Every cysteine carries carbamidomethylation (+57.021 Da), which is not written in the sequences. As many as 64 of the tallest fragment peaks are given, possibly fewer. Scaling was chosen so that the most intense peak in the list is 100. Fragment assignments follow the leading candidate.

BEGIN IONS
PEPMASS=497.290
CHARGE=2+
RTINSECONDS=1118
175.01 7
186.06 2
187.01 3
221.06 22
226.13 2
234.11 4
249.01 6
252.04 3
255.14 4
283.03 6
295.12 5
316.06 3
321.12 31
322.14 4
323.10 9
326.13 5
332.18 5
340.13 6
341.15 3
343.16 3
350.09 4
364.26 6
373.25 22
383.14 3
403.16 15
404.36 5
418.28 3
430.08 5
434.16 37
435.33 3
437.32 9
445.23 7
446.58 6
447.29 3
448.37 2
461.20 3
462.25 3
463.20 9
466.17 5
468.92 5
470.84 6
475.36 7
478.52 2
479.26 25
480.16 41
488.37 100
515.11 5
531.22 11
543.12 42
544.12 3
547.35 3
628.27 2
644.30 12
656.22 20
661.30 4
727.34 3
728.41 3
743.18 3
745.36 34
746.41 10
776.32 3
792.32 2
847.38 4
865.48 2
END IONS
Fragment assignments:
mz,ion
403.16,y4
531.22,y5 +K
644.30,y6 +L
323.10,y6^2
745.36,y7 +T
373.25,y7^2
249.01,b2 +TF
350.09,b3 +T
463.20,b4 +L
776.32,b7 +KGQ
847.38,b8 +A
727.34,y7-H2O
728.41,y7-NH3
445.23,b4-H2O
221.06,a2
488.37,parent-H2O^2
746.41,y7 13C
Proposed peptide: TFTLKGQAK
Conf.: 0.99
Calculated monoisotopic mass: 992.5655 Da
Bond coverage: 6 of 8
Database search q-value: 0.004
Measured neutral mass: 992.565 Da
Specificity: one end was not made by the enzyme
Order taken from the database: T1-F2, G6-Q7

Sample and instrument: Sample conditions: run type: standard; material: synthetic tryptic peptide pool. Fragment spectra were generated by CID and measured on Orbitrap Fusion ETD. Fragment masses are of low resolution, good to about 0.5 m/z. No biological sample was used; the peptides were synthesised.